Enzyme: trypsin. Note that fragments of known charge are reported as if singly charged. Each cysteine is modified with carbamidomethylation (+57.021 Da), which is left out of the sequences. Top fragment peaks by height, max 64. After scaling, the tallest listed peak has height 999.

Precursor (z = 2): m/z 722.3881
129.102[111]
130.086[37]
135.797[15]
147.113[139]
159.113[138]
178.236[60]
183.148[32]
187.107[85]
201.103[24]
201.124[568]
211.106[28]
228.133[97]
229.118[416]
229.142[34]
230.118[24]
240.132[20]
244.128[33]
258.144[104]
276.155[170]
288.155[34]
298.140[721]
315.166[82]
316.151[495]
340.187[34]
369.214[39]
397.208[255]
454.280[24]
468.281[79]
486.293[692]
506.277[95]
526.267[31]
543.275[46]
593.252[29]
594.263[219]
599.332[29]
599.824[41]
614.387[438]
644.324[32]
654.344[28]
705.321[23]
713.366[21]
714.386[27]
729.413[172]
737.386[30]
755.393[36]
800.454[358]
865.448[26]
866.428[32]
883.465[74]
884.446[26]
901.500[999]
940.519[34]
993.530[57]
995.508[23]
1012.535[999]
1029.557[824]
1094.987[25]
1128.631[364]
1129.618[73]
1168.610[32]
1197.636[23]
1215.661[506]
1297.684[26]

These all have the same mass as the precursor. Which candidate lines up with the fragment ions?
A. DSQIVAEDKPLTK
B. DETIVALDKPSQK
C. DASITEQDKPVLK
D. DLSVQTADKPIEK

It's D: DLSVQTADKPIEK. b and y ion matches: 4 for A, 2 for B, 2 for C and 15 for D.

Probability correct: 99%
Marked peaks: 147.11 (y1 +K), 276.16 (y2 +E), 486.29 (y4 +PI), 614.39 (y5 +K), 729.41 (y6 +D), 800.45 (y7 +A), 901.50 (y8 +T), 1029.56 (y9 +Q), 1128.63 (y10 +V), 1215.66 (y11 +S), 229.12 (b2 +DL), 316.15 (b3 +S), 543.28 (b5 +VQ), 644.32 (b6 +T), 1168.61 (b11), 129.10 (y1-H2O), 130.09 (y1-NH3), 258.14 (y2-H2O), 468.28 (y4-H2O), 1012.54 (y9-NH3), 506.28 (y9-H2O++), 1197.64 (y11-H2O), 599.33 (y11-H2O++), 599.82 (y11-NH3++), 211.11 (b2-H2O), 298.14 (b3-H2O), 397.21 (b4-H2O), 201.12 (a2), 288.16 (a3), 159.11 (internal-SV-CO), 187.11 (internal-SV), 228.13 (internal-VQ), 244.13 (internal-DK), 315.17 (internal-SVQ), 340.19 (internal-PIE)